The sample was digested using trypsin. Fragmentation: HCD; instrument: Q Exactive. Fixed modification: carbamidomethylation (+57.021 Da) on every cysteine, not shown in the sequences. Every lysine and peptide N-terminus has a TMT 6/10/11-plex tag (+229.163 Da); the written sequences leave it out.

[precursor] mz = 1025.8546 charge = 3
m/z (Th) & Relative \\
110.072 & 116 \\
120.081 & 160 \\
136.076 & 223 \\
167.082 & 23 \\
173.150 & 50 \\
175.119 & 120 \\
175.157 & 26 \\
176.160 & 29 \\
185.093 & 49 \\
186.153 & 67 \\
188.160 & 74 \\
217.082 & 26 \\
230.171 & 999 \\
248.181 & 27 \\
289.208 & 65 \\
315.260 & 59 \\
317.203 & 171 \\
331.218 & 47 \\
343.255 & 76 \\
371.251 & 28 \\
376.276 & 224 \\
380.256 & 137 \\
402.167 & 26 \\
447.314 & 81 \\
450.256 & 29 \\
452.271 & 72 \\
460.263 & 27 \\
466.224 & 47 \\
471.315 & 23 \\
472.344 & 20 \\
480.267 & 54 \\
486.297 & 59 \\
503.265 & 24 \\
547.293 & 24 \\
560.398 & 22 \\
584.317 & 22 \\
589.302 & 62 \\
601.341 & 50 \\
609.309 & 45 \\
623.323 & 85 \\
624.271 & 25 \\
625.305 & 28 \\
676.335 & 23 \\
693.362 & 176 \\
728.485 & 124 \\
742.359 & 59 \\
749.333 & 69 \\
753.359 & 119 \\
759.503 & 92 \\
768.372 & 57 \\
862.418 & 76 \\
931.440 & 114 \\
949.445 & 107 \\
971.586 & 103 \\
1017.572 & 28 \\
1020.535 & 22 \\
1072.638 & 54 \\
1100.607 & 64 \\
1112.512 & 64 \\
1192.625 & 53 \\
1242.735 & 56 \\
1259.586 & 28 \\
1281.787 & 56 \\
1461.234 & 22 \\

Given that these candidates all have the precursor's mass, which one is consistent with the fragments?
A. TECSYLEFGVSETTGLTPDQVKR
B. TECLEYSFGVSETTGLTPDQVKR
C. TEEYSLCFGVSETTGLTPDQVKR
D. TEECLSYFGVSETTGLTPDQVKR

The peptide is TEECLSYFGVSETTGLTPDQVKR (D). Tally of matched b and y ions: 11 for A, 12 for B, 12 for C and 15 for D.

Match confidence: 90%
Ion assignments:
mz,ion
175.119,y1
759.503,y4
380.256,y4^2+
971.586,y6
486.297,y6^2+
1072.638,y7
1242.735,y9
331.218,b1
460.263,b2
589.302,b3
749.333,b4
862.418,b5
949.445,b6
1112.512,b7
1259.586,b8
931.440,b6-H2O
120.081,imm(F)
136.076,imm(Y)
230.171,cleaved tag